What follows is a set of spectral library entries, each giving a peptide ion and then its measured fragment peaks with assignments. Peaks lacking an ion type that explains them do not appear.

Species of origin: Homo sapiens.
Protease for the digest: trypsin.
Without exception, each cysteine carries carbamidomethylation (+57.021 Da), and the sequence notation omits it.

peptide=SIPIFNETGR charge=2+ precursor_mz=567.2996
  723.343 = 999 y6
  467.242 = 684 y8++
  933.480 = 441 y8
  836.426 = 248 y7
  576.275 = 227 y5
  333.189 = 96 y3
  462.231 = 62 y4
  705.334 = 29 y6-H2O
  232.144 = 28 y2
  358.211 = 23 int. PIF
How sure: 0.99